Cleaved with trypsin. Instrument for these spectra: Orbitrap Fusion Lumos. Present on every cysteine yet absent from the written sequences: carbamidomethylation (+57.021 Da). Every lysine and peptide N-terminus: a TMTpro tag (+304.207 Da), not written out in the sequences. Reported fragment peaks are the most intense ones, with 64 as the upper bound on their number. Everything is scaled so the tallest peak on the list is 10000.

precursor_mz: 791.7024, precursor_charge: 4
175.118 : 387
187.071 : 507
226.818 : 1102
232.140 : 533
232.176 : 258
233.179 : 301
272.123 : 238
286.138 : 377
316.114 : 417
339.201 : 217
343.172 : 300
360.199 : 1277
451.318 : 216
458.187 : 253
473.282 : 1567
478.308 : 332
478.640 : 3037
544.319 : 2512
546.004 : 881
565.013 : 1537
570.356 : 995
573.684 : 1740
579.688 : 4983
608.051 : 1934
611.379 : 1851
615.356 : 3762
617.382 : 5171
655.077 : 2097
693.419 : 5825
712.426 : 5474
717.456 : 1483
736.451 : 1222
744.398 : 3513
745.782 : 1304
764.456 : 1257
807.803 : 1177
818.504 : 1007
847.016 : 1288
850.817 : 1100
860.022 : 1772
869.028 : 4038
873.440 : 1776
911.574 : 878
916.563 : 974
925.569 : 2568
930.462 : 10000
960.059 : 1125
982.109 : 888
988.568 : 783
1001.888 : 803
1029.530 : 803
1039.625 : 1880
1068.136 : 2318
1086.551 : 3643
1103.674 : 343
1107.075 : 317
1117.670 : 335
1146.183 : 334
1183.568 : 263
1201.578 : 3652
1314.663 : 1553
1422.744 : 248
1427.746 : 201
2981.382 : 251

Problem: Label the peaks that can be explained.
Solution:
* 175.118 = y1 +R
* 232.140 = y2 +G
* 360.199 = y3 +Q
* 473.282 = y4 +I
* 544.319 = y5 +A
* 615.356 = y6 +A
* 744.398 = y7 +E
* 873.440 = y8 +E
* 930.462 = y9 +G
* 1029.530 = y10 +V
* 1086.551 = y11 +G
* 1201.578 = y12 +D
* 1314.663 = y13 +I
* 1427.746 = y14 +I
* 717.456 = b7++
* 478.640 = b7+++
* 818.504 = b9++ +TT
* 546.004 = b9+++
* 869.028 = b10++ +T
* 579.688 = b10+++
* 925.569 = b11++ +I
* 617.382 = b11+++
* 982.109 = b12++ +I
* 655.077 = b12+++
* 1039.625 = b13++ +D
* 693.419 = b13+++
* 1068.136 = b14++ +G
* 712.426 = b14+++
* 1117.670 = b15++ +V
* 1146.183 = b16++ +G
* 764.456 = b16+++
* 343.172 = y3-NH3
* 1183.568 = y12-H2O
* 860.022 = b10-H2O++
* 916.563 = b11-H2O++
* 187.071 = internal-GE
* 272.123 = internal-DGV
* 286.138 = internal-IDG
* 316.114 = internal-GEE

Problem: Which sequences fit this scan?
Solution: RVVINKDTTTIIDGVGEEAAIQGR [99%]

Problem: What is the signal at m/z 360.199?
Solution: The peak at m/z 360.199 belongs to y3, i.e. the last 3 residues (QGR), charge 1+.

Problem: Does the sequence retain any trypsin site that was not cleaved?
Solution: 2 missed, following R1 and K6.

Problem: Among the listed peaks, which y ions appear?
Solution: y1, y2, y3, y4, y5, y6, y7, y8, y9, y10, y11, y12, y13 and y14.